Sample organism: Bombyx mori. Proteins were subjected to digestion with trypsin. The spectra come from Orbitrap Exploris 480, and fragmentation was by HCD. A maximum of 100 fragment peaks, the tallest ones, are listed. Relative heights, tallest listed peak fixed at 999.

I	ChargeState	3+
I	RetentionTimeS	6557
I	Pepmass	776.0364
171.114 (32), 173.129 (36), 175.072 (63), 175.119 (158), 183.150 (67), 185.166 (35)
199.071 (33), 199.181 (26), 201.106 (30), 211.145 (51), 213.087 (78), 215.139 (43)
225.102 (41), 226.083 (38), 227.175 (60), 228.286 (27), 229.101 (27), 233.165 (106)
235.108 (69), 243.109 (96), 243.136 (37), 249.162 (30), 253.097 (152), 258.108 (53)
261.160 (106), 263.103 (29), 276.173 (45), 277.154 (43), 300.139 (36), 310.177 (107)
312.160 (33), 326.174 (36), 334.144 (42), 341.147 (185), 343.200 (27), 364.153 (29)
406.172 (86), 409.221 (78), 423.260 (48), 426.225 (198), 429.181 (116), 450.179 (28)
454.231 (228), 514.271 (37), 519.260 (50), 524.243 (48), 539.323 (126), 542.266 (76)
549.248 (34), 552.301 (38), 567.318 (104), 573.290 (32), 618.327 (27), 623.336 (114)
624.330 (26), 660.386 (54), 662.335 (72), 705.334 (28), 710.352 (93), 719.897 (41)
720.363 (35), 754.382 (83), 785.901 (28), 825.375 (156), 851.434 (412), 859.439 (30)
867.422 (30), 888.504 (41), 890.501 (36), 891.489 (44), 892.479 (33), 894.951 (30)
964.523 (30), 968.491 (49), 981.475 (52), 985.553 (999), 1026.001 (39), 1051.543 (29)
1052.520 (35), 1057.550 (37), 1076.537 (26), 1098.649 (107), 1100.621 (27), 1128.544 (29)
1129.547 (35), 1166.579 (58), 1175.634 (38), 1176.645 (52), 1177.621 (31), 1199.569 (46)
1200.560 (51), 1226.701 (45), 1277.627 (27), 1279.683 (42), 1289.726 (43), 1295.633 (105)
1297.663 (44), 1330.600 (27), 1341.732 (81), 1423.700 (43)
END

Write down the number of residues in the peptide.
The peptide is 20 residues long.

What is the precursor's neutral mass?
Computed: 2325.087 Da. Method: (m/z − 1.00728) × 3.

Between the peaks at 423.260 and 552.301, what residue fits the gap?
The residue mass of glutamate (E) is 129.043, which matches the gap of 129.041.

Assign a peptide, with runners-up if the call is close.
- SSTDFAFFKEDSLPMAEIYK (very strong, 99%)

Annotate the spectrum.
310.177 = y2, 423.260 = y3, 552.301 = y4, 623.336 = y5, 754.382 = y6, 851.434 = y7, 426.225 = y7(2+), 964.523 = y8, 1051.543 = y9, 1166.579 = y10, 1295.633 = y11, 1423.700 = y12, 785.901 = y13(2+), 859.439 = y14(2+), 894.951 = y15(2+), 968.491 = y16(2+), 1026.001 = y17(2+), 1076.537 = y18(2+), 175.072 = b2, 1277.627 = y11-H2O, 258.108 = b3-H2O, 300.139 = internal-PMA, 334.144 = internal-DFA, 364.153 = internal-TDF, 429.181 = internal-PMAE, 542.266 = internal-PMAEI, 705.334 = internal-PMAEIY
Apparently also in the isolation window: LPDQLPLIIVC(cam)DR (2+), giving 175.119 = y1, 211.145 = b2, 326.174 = b3, 450.179 = y3, 454.231 = b4, 549.248 = y4, 567.318 = b5, 662.335 = y5, 888.504 = y7, 985.553 = y8, 1226.701 = y10, 1341.732 = y11